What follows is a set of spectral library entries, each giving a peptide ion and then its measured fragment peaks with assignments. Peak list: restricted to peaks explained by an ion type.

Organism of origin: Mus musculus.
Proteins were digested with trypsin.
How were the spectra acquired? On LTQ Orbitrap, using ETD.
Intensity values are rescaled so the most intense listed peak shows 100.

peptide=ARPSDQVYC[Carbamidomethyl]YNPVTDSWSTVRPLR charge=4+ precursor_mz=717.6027
(159.10,54%) "z1" | (272.18,24%) "z2" | (342.22,31%) "c3" | (429.26,73%) "c4" | (525.34,20%) "z4" | (544.28,100%) "c5" | (600.81,27%) "z10++" | (672.34,23%) "c6" | (771.41,34%) "c7" | (806.42,80%) "z14++"
(887.95,14%) "z15++" | (927.45,22%) "z23+++" | (927.78,43%) "z23+++ isotope" | (934.47,63%) "c8" | (1049.50,26%) "z17++" | (1099.03,16%) "z18++" | (1163.06,74%) "z19++" | (1172.54,14%) "c20++" | (1220.57,50%) "z20++" | (1257.57,84%) "c10"
(1264.09,22%) "z21++" | (1299.11,39%) "c22++" | (1355.65,74%) "c23++" | (1612.84,25%) "z14+H"
Confidence: high, 99%

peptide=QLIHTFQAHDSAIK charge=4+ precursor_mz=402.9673
(131.09,28%) "z1" | (244.18,15%) "z2" | (315.21,53%) "z3" | (363.19,18%) "z7++" | (427.22,13%) "z8++" | (500.75,100%) "z9++" | (509.32,26%) "c4" | (517.28,37%) "z5" | (547.30,54%) "c9++" | (551.28,29%) "z10++"
(604.81,40%) "c10++" | (610.37,84%) "c5" | (648.33,67%) "c11++" | (683.85,11%) "c12++" | (732.89,12%) "z13++" | (740.39,69%) "c13++" | (757.43,18%) "c6" | (885.49,20%) "c7" | (1001.50,34%) "z9+H" | (1102.55,16%) "z10+H"
Confidence: high, 99%

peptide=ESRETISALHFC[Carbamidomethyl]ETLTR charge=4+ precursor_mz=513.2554
(159.10,32%) "z1" | (234.11,21%) "c2" | (373.23,17%) "z3" | (390.21,100%) "c3" | (474.28,25%) "z4" | (519.25,57%) "c4" | (524.24,30%) "z8++" | (571.30,17%) "c10++" | (580.78,21%) "z9++" | (603.32,23%) "z5"
(616.30,28%) "z10++" | (644.83,29%) "c11++" | (659.82,52%) "z11++" | (716.36,18%) "z12++" | (724.85,25%) "c12++" | (733.38,42%) "c6" | (766.89,52%) "z13++" | (789.37,26%) "c13++" | (820.41,27%) "c7" | (831.41,93%) "z14++"
(839.89,20%) "c14++" | (891.45,23%) "c8" | (909.46,23%) "z15++" | (909.96,31%) "z15++ isotope" | (926.44,18%) "y7" | (946.96,56%) "c16++" | (1048.49,20%) "z8+H" | (1319.64,15%) "z11+H" | (1533.77,19%) "z13+H" | (1662.81,31%) "z14+H"
Confidence: high, 99%

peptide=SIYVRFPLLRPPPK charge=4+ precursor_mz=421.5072
(131.09,16%) "z1" | (218.15,38%) "c2" | (381.21,53%) "c3" | (440.75,37%) "c7++" | (480.28,89%) "c4" | (497.30,93%) "c8++" | (524.82,78%) "z9++" | (527.32,60%) "z13+++" | (578.35,36%) "z5" | (602.87,95%) "z10++"
(636.38,100%) "c5" | (652.41,62%) "z11++" | (691.44,89%) "z6" | (733.94,67%) "z12++" | (777.47,32%) "c13++" | (790.48,16%) "z13++" | (804.52,29%) "z7" | (880.50,18%) "c7" | (993.59,18%) "c8" | (1048.64,17%) "z9"
(1049.65,49%) "z9+H" | (1106.67,15%) "c9" | (1205.75,38%) "z10+H" | (1304.82,22%) "z11+H" | (1467.88,21%) "z12+H"
Confidence: high, 99%